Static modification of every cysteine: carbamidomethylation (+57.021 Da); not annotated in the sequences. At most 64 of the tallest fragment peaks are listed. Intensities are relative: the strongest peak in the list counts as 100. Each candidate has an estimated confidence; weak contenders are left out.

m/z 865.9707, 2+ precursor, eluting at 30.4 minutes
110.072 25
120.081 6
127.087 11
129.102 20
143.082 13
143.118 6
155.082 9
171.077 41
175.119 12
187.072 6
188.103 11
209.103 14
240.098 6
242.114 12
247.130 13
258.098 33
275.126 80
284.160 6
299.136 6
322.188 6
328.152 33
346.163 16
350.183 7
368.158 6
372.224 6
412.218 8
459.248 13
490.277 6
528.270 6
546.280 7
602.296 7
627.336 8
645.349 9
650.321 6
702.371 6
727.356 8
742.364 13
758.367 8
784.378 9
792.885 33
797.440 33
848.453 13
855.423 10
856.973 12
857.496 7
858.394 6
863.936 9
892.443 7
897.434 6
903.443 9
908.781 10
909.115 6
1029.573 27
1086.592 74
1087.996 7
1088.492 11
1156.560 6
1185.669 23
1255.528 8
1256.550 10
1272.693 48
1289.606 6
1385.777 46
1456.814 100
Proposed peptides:
- HHALSVGPQTTTLNVR - near certain, 99%
Modified residues: none
Formula: C74H123N25O23
Calculated mass: 1729.9224 Da
Precursor error: +2.6 ppm
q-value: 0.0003
Species: Mus musculus
Neutral mass: 1729.927 Da
Order not shown by the fragments: P8-V15
Matched peaks:
ion	m/z
y1 +R	175.119
y9	1029.573
y10 +G	1086.592
y11 +V	1185.669
y12 +S	1272.693
y13 +L	1385.777
y14 +A	1456.814
y15++ +H	797.440
b2 +HH	275.126
b3 +A	346.163
b4 +L	459.248
b5 +S	546.280
b6 +V	645.349
b7 +G	702.371
b3-H2O	328.152
b5-H2O	528.270
b6-H2O	627.336
a2	247.130
prec-H2O++	856.973
internal-GP-CO	127.087
internal-GP	155.082
internal-HA	209.103
internal-HAL	322.188
immonium H	110.072

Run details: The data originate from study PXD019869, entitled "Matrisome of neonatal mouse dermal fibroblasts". Taxon: Mus musculus. Experimental condition: material: extracellular matrix deposited by neonatal dermal fibroblasts; genotype: wild type; extract: decellularized matrix, urea solubilized, deglycosylated, Lys-C/trypsin digest. Proteins were cut into peptides with trypsin. Analysis was carried out on LTQ Orbitrap Velos.